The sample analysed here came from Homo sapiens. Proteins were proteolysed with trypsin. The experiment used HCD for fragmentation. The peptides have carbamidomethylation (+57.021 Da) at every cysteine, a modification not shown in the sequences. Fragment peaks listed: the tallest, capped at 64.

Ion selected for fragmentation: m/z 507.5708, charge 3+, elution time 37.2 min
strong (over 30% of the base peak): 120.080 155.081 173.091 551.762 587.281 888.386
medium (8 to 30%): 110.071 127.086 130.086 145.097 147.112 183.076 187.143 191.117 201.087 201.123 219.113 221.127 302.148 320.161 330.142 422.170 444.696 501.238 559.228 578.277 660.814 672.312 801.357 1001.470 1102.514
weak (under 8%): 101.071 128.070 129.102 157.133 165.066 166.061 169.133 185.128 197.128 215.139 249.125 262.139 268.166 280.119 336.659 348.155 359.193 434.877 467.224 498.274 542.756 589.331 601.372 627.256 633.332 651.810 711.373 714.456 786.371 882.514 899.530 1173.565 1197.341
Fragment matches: F immonium 120.080; y7+ 888.386; a2+ 173.091; y10++ 587.281; y9++ 551.762; y4+ 559.228; y8+ 1001.470; int(TL-CO) 187.143; y8++ 501.238; int(FA-CO) 191.117; y5+ 672.312; y9+ 1102.514; y1+ 147.112; b2+ 201.087; b2-H2O+ 183.076; int(TF-CO) 221.127; int(FA) 219.113; y3+ 422.170; y6+ 801.357; y7++ 444.696; H immonium 110.071; y10-H2O++ 578.277; y11++ 660.814; a3+ 320.161; b3-H2O+ 330.142; y1-NH3+ 130.086; int(LS) 201.123; y2+ 262.139; int(TL) 215.139; y1-H2O+ 129.102; y9-H2O++ 542.756; int(SELH) 467.224; b3+ 348.155; y10+ 1173.565; y4++ 280.119; y5++ 336.659; int(TF) 249.125; y11-H2O++ 651.810; int(TL-H2O) 197.128
Top candidate: (+42.01)-GTFATLSELHCDK
ID confidence: confident
Chemical formula: C65H101N17O23S
Precursor mass error: -4.7 ppm
Backbone bonds with an ion: 11 of 12
Protein match: Hemoglobin subunit beta (HBB, P68871)
Protein's organism: Homo sapiens
Order not fixed by the main ion series: G1-T2